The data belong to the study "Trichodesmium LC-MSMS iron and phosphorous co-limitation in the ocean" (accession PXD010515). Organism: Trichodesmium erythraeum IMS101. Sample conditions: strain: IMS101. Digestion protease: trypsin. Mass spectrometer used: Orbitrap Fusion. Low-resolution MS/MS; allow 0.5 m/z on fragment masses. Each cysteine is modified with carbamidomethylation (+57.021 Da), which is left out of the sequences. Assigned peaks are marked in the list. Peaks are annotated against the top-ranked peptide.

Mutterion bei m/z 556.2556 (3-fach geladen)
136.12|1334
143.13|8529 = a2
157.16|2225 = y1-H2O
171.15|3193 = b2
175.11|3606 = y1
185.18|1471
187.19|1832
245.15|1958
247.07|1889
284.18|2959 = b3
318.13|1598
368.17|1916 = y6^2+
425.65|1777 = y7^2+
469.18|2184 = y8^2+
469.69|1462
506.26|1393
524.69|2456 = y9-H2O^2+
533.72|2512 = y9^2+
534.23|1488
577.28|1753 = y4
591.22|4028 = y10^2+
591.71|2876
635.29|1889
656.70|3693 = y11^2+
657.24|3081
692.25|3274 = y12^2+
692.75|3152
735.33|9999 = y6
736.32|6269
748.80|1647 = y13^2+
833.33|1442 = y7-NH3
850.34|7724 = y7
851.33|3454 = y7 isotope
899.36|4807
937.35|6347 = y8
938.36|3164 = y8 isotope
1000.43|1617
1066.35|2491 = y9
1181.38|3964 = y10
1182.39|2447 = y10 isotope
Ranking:
  GILAMDESN[+0.9840]GTCNKR (prob. 98%)
Modified residues: deamidation on N9; Calculated monoisotopic mass: 1665.7451 Da; Mass error: -0.1 ppm; Cleavages seen: 10 of 14; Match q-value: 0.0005; From protein: Probable fructose-bisphosphate aldolase class 1 (Tery_1687, Q114W6); Location: 21-35; Taxon: Trichodesmium erythraeum; Measured neutral mass: 1665.745 Da